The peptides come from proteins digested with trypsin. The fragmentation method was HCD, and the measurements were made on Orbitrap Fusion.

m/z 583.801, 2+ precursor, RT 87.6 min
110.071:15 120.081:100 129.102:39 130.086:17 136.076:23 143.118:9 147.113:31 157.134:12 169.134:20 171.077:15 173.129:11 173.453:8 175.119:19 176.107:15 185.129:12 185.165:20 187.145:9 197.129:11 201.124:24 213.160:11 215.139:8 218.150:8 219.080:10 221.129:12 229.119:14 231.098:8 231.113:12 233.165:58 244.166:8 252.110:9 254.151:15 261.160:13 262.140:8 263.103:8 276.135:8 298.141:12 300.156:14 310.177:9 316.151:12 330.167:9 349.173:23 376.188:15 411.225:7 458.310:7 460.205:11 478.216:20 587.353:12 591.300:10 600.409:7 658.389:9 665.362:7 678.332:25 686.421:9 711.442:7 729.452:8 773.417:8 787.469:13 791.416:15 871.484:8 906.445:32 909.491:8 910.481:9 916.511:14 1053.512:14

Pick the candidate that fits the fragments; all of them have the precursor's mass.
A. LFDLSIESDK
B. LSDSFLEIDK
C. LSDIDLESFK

A: LFDLSIESDK. b and y ions matched in the spectrum: 11 for A, 5 for B and 4 for C.

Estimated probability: 99%
Ion assignments:
ion	m/z
imm(F)	120.081
a(2)	233.165
y(1)-H2O	129.102
y(8)	906.445
y(1)	147.113
y(6)	678.332
int(LS)	201.124
y(3)	349.173
y(4)	478.216
y(1)-NH3	130.086
y(7)	791.416
b(3)	376.188
int(DL)	229.119
y(9)	1053.512
b(2)	261.160
int(DLS)	316.151
int(DLS-H2O)	298.141
y(4)-H2O	460.205
int(LS-CO)	173.129
y(5)	591.300
int(SIE)	330.167
y(2)	262.140
int(FD)	263.103